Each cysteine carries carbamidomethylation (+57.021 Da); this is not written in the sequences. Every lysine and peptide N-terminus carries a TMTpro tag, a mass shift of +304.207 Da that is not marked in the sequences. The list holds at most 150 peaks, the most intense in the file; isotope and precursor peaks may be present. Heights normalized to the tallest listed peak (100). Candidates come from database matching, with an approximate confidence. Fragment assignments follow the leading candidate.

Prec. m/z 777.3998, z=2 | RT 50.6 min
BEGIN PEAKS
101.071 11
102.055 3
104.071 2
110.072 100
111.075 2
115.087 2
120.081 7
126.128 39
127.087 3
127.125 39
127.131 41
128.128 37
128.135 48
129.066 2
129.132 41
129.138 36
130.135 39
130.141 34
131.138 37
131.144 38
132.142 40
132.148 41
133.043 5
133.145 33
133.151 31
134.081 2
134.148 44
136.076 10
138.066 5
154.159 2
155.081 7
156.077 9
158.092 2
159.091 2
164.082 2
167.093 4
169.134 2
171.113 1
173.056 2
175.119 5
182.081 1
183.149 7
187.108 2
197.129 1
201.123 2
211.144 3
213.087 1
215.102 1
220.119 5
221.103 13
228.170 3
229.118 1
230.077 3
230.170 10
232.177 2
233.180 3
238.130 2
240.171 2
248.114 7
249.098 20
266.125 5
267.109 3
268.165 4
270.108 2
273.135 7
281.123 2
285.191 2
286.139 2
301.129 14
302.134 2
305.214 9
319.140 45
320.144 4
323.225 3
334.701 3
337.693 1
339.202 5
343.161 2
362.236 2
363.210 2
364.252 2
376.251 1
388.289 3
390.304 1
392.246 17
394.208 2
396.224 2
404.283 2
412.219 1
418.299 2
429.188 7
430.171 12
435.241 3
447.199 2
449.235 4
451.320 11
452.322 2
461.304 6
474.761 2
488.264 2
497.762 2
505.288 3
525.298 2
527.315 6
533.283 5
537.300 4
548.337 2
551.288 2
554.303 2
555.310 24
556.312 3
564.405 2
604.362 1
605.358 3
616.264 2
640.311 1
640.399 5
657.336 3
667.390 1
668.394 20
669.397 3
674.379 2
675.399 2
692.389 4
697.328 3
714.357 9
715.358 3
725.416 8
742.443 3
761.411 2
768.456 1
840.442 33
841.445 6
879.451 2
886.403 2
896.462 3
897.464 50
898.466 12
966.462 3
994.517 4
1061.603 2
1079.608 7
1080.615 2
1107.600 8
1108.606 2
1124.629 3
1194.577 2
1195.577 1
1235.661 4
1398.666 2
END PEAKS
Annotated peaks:
| m/z | ion |
|---|---|
| 182.081 | y1 +Y |
| 319.140 | y2 +H |
| 447.199 | y3 +Q |
| 657.336 | y5 +PL |
| 714.357 | y6 +G |
| 886.403 | y8 +GD |
| 392.246 | b1 +S |
| 555.310 | b2 +Y |
| 668.394 | b3 +L |
| 725.416 | b4 +G |
| 840.442 | b5 +D |
| 897.464 | b6 +G |
| 994.517 | b7 +P |
| 1107.600 | b8 +L |
| 1235.661 | b9 +Q |
| 301.129 | y2-H2O |
| 429.188 | y3-H2O |
| 430.171 | y3-NH3 |
| 640.311 | y5-NH3 |
| 697.328 | y6-NH3 |
| 537.300 | b2-H2O |
| 879.451 | b6-H2O |
| 364.252 | a1 |
| 527.315 | a2 |
| 640.399 | a3 |
| 1079.608 | a8 |
| 127.087 | internal-GP-CO |
| 155.081 | internal-GP |
| 171.113 | internal-LG |
| 173.056 | internal-GD |
| 183.149 | internal-PL-CO |
| 211.144 | internal-PL |
| 230.077 | internal-GDG |
| 238.130 | internal-QH-CO |
| 266.125 | internal-QH |
| 268.165 | internal-GPL |
| 270.108 | internal-DGP |
| 286.139 | internal-LGD |
| 339.202 | internal-PLQ |
| 343.161 | internal-LGDG |
| 396.224 | internal-GPLQ |
| 101.071 | imm(Q) |
| 110.072 | imm(H) |
| 136.076 | imm(Y) |
| 305.214 | whole tag |
| 126.128 | tag reporter |
| 127.125 | tag reporter |
| 127.131 | tag reporter |
| 128.128 | tag reporter |
| 128.135 | tag reporter |
| 129.132 | tag reporter |
| 129.138 | tag reporter |
| 130.135 | tag reporter |
| 130.141 | tag reporter |
| 131.138 | tag reporter |
| 131.144 | tag reporter |
| 132.142 | tag reporter |
| 132.148 | tag reporter |
| 133.145 | tag reporter |
| 133.151 | tag reporter |
| 134.148 | tag reporter |
| 111.075 | imm(H) isotope |
| 302.134 | y2-H2O isotope |
| 320.144 | y2 isotope |
| 556.312 | b2 isotope |
| 669.397 | b3 isotope |
| 715.358 | y6 isotope |
| 841.445 | b5 isotope |
| 898.466 | b6 isotope |
| 1080.615 | a8 isotope |
| 1108.606 | b8 isotope |
Likeliest peptide: SYLGDGPLQHY
Estimated confidence: 0.99
Alternatives: -
Modified residues: only the fixed ones; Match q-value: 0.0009; Protein match: Nicastrin (NCSTN, Q92542); Organism: Homo sapiens; Neutral mass: 1552.785 Da; Cleavage: one end was not made by the enzyme; Stretches of unproven order: none

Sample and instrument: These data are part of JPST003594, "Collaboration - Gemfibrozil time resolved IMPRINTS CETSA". The sample comes from Homo sapiens. Proteins were subjected to digestion with trypsin. Spectra from Q Exactive, fragmentation method HCD.